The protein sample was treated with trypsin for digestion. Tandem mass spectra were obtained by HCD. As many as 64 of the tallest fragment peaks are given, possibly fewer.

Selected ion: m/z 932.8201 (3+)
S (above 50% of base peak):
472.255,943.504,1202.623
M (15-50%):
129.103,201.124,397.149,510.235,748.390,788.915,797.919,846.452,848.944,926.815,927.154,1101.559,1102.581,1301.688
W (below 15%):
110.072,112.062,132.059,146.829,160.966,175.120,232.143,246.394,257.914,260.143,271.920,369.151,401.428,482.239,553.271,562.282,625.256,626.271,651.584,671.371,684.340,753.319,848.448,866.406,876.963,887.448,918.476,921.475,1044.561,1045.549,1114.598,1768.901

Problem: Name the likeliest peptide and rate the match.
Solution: GSDHLDQLKEIMKVTGTPPAEFVQR
P(correct): 0.99

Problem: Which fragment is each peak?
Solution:
imm(H)	110.07
y1	175.12
int(VT)	201.12
int(MK)	260.14
a4	369.15
b4	397.15
y8++	472.26
a5	482.24
b5	510.24
b10-H2O++	553.27
b10++	562.28
b6	625.26
b12++	684.34
b13++	748.39
b7	753.32
b14-H2O++	788.92
b14++	797.92
y7	846.45
b15++	848.45
b15++ 13C	848.94
b8	866.41
b16++	876.96
b17-H2O++	918.48
p-H2O+++	926.82
p-NH3+++	927.15
y8	943.50
y9	1044.56
y10	1101.56
y11	1202.62
y12	1301.69

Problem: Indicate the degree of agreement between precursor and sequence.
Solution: m/z calculated: 932.8165. Resulting error: +3.9 ppm.

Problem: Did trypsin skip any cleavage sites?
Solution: The enzyme failed to cut after K9 and K13, giving a count of 2.